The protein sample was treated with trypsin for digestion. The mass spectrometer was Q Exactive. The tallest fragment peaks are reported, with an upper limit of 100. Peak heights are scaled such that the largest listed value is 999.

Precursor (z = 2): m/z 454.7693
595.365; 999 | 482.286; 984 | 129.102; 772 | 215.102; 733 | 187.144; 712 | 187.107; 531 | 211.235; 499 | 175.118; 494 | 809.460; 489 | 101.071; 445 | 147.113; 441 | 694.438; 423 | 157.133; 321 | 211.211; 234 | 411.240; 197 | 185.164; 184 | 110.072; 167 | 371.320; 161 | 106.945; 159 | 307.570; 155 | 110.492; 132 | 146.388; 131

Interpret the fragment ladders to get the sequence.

Precursor m/z 454.7693, charge 2+, neutral mass 907.524 Da.

y ions, from the C-terminus, starting at water plus a proton (19.018):
y1 175.118: +156.100 = R
y3 411.240: +236.122 = maybe H + V; order not shown
y4 482.286: +71.046 = A
y5 595.365: +113.079 = L/I
y6 694.438: +99.073 = V
y7 809.460: +115.022 = D
Interval from the last y ion to the full peptide (MH+): 99.07 = V

Combined: VDVLA<236.122>R. These steps give only the mass of each gap. L = Leu or Ile.

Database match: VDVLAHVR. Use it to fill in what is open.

236.122 Da is HV, whose residues add up to 236.127.
Total: 907.524 Da calculated, 907.524 Da from the precursor.

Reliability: 99%
Peaks accounted for: 175.118 -> y1, 411.240 -> y3, 482.286 -> y4, 595.365 -> y5, 694.438 -> y6, 809.460 -> y7, 215.102 -> b2, 187.107 -> a2, 110.072 -> immonium H